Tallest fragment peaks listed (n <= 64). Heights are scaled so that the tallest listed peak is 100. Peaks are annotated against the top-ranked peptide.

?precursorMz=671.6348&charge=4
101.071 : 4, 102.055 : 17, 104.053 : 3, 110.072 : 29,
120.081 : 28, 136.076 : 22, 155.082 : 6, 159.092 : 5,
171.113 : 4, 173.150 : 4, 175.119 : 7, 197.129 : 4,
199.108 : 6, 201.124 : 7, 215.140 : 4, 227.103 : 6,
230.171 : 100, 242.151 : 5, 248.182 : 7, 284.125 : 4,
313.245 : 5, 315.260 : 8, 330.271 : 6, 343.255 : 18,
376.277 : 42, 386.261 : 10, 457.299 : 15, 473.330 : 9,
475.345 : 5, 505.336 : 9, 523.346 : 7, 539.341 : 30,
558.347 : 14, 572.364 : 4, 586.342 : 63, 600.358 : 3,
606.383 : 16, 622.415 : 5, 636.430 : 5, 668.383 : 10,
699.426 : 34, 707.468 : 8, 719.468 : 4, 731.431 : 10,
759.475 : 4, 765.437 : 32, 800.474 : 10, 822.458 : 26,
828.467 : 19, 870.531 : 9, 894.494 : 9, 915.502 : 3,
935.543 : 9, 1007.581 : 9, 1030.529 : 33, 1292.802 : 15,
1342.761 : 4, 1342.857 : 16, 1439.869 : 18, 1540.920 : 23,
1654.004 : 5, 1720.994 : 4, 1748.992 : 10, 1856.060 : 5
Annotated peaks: 230.171 (cleaved tag) | 586.342 (b3) | 376.277 (y1) | 699.426 (b4) | 1030.529 (b7) | 765.437 (y4) | 539.341 (y2) | 120.081 (F immonium) | 822.458 (y5) | 1540.920 (y9) | 136.076 (Y immonium) | 828.467 (b5) | 1439.869 (y8) | 343.255 (b1) | 102.055 (E immonium) | 606.383 (TFK(+229.16) internal) | 457.299 (b2) | 1292.802 (y7) | 558.347 (a3) | 800.474 (a5) | 668.383 (y3) | 1748.992 (b11) | 935.543 (y6) | 505.336 (FK(+229.16) internal) | 315.260 (a1) | 227.103 (PE internal) | 199.108 (PE-CO internal) | 155.082 (GP internal) | 1856.060 (y12) | 1654.004 (y10) | 1720.994 (a11) | 719.468 (LTFK(+229.16) internal) | 215.140 (LT internal) | 171.113 (IG internal) | 197.129 (LT-H2O internal) | 284.125 (GPE internal) | 915.502 (b6)
Candidate: (+229.16)-LNELESDLTFK(+229.16)IGPEYK(+229.16) (0.99)
Error: +0.5 ppm | Intensity explained: 77% | Bonds covered: 16 of 16 | Protein: Pyridoxal-dependent decarboxylase domain-containing protein 1 (PDXDC1, Q6P996) | Position in protein: 552-568 | Taxon: Homo sapiens | Residues the ladder does not order: none

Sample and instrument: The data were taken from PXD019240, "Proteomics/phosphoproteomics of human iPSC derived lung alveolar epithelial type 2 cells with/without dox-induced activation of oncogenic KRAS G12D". Source organism: Homo sapiens. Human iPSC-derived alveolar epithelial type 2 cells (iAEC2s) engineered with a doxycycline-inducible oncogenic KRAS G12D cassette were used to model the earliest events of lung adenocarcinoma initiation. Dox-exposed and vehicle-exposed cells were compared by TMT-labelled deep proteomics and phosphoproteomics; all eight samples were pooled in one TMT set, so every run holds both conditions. Sample conditions: strain: iPSC line with NKX2-1 GFP and SFTPC tdTomato reporters; material: iPSC-derived alveolar epithelial type 2 cells; genotype: doxycycline-inducible KRAS G12D in AAVS1; extract: whole proteome; tmt mix: doxycycline vs vehicle. Cleaved with trypsin. Measured on Q Exactive HF-X. Charge deconvolution was applied to those fragments whose charge was readable.